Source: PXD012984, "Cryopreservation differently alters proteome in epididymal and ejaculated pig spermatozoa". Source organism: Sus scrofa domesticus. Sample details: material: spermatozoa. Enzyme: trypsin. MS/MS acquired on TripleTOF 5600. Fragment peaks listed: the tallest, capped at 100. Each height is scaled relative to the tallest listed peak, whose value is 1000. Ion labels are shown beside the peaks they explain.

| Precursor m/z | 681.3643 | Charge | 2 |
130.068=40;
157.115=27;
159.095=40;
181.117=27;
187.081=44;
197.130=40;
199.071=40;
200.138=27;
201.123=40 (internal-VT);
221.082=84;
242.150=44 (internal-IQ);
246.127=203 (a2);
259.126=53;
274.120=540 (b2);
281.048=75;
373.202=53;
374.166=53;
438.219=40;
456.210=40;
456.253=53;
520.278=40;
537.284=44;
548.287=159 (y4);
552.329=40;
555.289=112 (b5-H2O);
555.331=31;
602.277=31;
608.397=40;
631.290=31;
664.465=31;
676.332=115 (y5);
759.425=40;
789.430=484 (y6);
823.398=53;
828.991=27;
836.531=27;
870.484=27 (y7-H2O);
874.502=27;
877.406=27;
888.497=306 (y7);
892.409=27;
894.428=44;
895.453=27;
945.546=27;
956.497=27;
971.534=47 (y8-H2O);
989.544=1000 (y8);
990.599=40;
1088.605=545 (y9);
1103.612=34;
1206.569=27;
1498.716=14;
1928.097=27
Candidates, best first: {"SWVTVIQLMER": "99%"}
Formula: C61H100N16O17S | Monoisotopic mass: 1360.7173 Da | Intensity explained: 71% | Backbone bonds with an ion: 6 of 10 | Observed mass: 1360.714 Da